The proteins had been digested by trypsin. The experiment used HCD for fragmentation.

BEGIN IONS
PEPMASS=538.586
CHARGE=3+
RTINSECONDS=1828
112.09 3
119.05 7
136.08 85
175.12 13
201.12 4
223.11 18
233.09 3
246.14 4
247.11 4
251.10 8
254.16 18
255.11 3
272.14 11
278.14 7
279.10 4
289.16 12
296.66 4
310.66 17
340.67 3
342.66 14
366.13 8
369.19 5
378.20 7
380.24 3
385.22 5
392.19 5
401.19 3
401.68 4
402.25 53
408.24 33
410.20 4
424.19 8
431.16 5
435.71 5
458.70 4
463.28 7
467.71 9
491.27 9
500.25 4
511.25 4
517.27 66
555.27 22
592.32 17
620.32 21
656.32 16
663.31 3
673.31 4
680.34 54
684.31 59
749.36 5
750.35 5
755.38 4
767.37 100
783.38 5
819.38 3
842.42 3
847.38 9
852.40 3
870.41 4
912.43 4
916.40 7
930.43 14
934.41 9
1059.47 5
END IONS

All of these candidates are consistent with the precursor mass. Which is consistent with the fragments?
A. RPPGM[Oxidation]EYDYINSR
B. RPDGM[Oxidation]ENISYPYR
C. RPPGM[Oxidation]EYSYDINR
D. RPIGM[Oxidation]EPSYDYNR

RPPGM[Oxidation]EYSYDINR, option C. The number of matched b and y ions is 12 for A, 3 for B, 19 for C and 3 for D.

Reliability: 0.99
Marked peaks: 112.09 is imm(R-NH3), 136.08 is imm(Y), 175.12 is y1, 223.11 is internal-YS-CO, 233.09 is internal-YS-H2O, 251.10 is internal-YS, 254.16 is b2, 272.14 is y2-NH3, 278.14 is b5(2+), 279.10 is internal-YD, 289.16 is y2, 340.67 is y5(2+), 342.66 is b6(2+), 366.13 is internal-SYD, 380.24 is a4, 385.22 is y3-NH3, 402.25 is y3, 408.24 is b4, 424.19 is b7(2+), 431.16 is internal-PGM[Oxidation]E, 458.70 is b8-H2O(2+), 467.71 is b8(2+), 491.27 is b5-CH4SO, 500.25 is y4-NH3, 517.27 is y4, 555.27 is b5, 620.32 is b6-CH4SO, 656.32 is a6, 663.31 is y5-NH3, 680.34 is y5, 684.31 is b6, 749.36 is y6-H2O, 750.35 is y6-NH3, 767.37 is y6, 783.38 is b7-CH4SO, 819.38 is a7, 847.38 is b7, 870.41 is b8-CH4SO, 912.43 is y7-H2O, 916.40 is b8-H2O, 930.43 is y7, 934.41 is b8, 1059.47 is y8